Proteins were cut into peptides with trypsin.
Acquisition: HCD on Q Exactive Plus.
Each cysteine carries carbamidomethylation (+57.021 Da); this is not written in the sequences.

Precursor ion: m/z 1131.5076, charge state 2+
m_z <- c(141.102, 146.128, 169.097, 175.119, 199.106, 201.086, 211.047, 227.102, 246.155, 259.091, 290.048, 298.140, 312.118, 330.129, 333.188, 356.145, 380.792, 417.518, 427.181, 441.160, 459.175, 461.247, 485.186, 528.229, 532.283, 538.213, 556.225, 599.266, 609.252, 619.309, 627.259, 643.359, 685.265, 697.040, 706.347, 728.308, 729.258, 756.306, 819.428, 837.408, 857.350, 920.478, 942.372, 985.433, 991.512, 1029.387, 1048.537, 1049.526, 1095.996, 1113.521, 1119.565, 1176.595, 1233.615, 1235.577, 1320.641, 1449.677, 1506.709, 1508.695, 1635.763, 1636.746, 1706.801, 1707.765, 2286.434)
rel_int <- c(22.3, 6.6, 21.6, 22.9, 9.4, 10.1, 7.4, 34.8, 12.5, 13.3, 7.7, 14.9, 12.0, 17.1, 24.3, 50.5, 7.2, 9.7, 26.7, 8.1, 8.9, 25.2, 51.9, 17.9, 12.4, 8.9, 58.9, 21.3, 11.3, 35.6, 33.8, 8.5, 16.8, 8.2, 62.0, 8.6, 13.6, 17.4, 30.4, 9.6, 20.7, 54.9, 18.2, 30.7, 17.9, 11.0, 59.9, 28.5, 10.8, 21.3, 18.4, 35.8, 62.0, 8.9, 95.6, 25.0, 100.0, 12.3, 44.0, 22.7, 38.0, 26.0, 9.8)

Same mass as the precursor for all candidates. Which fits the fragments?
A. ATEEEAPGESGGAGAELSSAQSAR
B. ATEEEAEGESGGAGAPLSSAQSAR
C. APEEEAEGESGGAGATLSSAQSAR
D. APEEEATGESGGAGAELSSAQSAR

C (APEEEAEGESGGAGATLSSAQSAR). b and y ion matches: 10 for A, 9 for B, 28 for C and 17 for D.

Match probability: 0.99
Identified fragments: 175.119 (y1), 246.155 (y2), 333.188 (y3), 461.247 (y4), 532.283 (y5), 619.309 (y6), 706.347 (y7), 819.428 (y8), 920.478 (y9), 991.512 (y10), 1048.537 (y11), 1119.565 (y12), 1176.595 (y13), 1233.615 (y14), 1320.641 (y15), 1449.677 (y16), 1506.709 (y17), 1635.763 (y18), 1706.801 (y19), 1095.996 (y23++), 169.097 (b2), 298.140 (b3), 427.181 (b4), 556.225 (b5), 627.259 (b6), 756.306 (b7), 942.372 (b9), 1029.387 (b10), 538.213 (b5-H2O), 609.252 (b6-H2O), 141.102 (a2), 528.229 (a5), 599.266 (a6), 728.308 (a7), 199.106 (internal PE-CO), 201.086 (internal EA), 227.102 (internal PE), 259.091 (internal EE), 312.118 (internal EEA-H2O), 330.129 (internal EEA), 356.145 (internal PEE), 459.175 (internal EEEA), 485.186 (internal PEEE), 685.265 (internal PEEEAE)